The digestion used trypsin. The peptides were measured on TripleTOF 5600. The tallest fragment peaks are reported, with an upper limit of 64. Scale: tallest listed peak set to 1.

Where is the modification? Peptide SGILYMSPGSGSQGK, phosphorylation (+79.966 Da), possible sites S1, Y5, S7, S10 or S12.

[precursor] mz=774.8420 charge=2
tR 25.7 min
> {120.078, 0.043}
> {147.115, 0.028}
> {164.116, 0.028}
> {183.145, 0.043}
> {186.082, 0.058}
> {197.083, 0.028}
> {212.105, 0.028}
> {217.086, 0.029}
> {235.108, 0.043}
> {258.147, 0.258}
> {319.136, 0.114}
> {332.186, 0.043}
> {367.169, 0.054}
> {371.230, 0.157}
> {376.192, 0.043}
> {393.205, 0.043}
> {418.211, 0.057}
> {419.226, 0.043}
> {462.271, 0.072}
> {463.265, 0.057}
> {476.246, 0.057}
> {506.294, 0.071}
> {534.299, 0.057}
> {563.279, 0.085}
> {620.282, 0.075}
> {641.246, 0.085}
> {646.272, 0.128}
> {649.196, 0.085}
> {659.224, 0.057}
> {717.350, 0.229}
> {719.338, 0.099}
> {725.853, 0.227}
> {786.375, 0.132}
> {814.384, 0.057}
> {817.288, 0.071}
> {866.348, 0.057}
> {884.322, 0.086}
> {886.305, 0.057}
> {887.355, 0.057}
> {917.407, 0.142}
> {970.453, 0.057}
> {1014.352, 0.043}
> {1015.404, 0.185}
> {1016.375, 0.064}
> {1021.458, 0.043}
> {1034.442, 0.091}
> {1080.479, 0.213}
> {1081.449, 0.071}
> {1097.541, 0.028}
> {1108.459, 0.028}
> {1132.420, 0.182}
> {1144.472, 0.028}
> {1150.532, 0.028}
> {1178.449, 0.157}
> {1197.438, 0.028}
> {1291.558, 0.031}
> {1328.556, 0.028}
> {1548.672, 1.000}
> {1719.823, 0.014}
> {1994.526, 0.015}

The location is S7: SGILYMS[Phospho]PGSGSQGK. S7, not Y5, is consistent with b5 at 534.299 and y10 at 1015.404. The modification must be on S7, not on S10, to fit y6 at 563.279 and y8 at 717.350. S7, not S12, is consistent with y5 at 476.246, y6 at 563.279 and y8 at 717.350.

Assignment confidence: 0.99
Peak labels: 147.115 y1, 419.226 y4, 476.246 y5, 563.279 y6, 717.350 y8, 1015.404 y10, 1178.449 y11, 1291.558 y12, 646.272 y12++, 258.147 b3, 371.230 b4, 534.299 b5, 786.375 y9-H3PO4, 866.348 y9-H2O, 917.407 y10-H3PO4, 1080.479 y11-H3PO4, 506.294 a5, 725.853 precursor-H3PO4++, 1548.672 precursor